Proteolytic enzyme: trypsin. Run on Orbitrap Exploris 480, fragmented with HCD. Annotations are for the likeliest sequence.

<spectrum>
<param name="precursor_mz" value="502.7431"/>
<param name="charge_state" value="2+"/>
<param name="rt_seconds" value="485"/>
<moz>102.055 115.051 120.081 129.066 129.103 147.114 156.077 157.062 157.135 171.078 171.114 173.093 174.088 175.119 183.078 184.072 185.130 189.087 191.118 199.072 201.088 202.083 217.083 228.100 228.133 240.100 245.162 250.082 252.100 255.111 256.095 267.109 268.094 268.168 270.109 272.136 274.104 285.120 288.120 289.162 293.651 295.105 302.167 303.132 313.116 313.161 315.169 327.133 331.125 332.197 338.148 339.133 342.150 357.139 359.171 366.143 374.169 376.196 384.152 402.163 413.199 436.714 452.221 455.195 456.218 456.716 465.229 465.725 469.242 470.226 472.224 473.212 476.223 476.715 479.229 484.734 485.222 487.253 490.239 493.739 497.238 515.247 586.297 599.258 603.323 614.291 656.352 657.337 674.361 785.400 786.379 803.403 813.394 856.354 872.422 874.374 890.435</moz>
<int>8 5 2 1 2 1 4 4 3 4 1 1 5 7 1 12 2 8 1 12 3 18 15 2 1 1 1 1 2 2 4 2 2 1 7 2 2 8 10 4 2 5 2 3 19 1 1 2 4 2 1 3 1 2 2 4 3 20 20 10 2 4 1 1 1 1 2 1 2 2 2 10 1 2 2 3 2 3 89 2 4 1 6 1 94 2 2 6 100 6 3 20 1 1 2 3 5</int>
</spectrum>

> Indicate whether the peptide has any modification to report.
No, none to report.

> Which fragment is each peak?
- y1, 175.12
- y2, 289.16
- y3, 376.20
- y4, 490.24
- y5, 603.32
- y5(2+), 302.17
- y6, 674.36
- y7, 803.40
- y8, 890.44
- b2, 115.05
- b3, 202.08
- b4, 331.13
- b5, 402.16
- b6, 515.25
- y2-17, 272.14
- y3-17, 359.17
- y4-18, 472.22
- y4-17, 473.21
- y5-17, 586.30
- y5-17(2+), 293.65
- y6-18, 656.35
- y6-17, 657.34
- y7-18, 785.40
- y7-17, 786.38
- y8-18, 872.42
- y8-18(2+), 436.71
- y9-18(2+), 465.23
- b3-18, 184.07
- b4-18, 313.12
- b5-18, 384.15
- b6-18, 497.24
- a3, 174.09
- a4, 303.13
- a5, 374.17
- a6, 487.25
- precursor-18(2+), 493.74
- internal AI-28, 157.14
- internal EA-28, 173.09
- internal EA-18, 183.08
- internal AI, 185.13
- internal SE-28, 189.09
- internal SE-18, 199.07
- internal EA, 201.09
- internal SE, 217.08
- internal IN, 228.13
- internal GSE-18, 256.10
- internal SEA-18, 270.11
- internal GSE, 274.10
- internal SEA, 288.12
- internal INS, 315.17
- Imm-E, 102.06

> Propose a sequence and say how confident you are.
GGSEAINSNR (confident)

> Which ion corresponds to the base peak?
The m/z 674.361 peak is y6, meaning the last 6 residues (AINSNR), charge 1+.

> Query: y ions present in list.
y1, y2, y3, y4, y5, y6, y7 and y8.

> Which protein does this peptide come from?
Gamma-glutamyl phosphate reductase (proA, A0A6N7IUM9, Desulfofundulus thermobenzoicus), residues 149 to 158 (shared; other genes: 1).